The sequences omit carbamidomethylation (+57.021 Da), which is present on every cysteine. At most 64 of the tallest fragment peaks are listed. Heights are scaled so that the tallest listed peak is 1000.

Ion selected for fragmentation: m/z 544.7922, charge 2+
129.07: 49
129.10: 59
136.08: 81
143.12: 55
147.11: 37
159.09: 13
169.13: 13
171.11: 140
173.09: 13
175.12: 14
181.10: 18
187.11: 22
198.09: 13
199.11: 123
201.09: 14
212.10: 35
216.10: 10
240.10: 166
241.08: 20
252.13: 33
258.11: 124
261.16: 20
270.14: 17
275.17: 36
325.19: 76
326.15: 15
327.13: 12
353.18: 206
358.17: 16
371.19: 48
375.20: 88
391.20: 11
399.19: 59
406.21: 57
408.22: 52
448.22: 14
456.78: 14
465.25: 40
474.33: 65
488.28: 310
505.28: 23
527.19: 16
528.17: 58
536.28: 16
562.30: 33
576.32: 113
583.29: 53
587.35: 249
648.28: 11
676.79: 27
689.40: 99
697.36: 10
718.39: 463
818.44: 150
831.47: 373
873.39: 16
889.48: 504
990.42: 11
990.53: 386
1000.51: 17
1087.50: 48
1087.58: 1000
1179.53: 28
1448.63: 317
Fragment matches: y(1) = 147.11, y(2) = 261.16, y(3) = 375.20, y(4) = 488.28, y(5) = 587.35, y(6) = 718.39, y(7) = 831.47, b(2) = 258.11, b(3) = 371.19, y(1)-H2O = 129.10, y(3)-NH3 = 358.17, b(2)-H2O = 240.10, b(2)-NH3 = 241.08, b(3)-H2O = 353.18, b(5)-H2O = 583.29, b(6)-NH3 = 697.36, parent-NH3^2+ = 536.28
Peptide: EQIMVLNNK
Confidence: 0.99
Could also be: none
Molecular formula: C46H81N13O15S | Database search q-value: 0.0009

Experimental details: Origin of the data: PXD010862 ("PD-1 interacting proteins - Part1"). The sample under study is from Mus musculus. The sample: material: CD4+ effector T cells; extract: Strep-Tactin affinity purification of PD-1 complexes. Digestion protease: trypsin. Source instrument: Orbitrap Fusion Lumos. Fragment peaks have been charge-reduced to 1+ wherever their charge could be determined.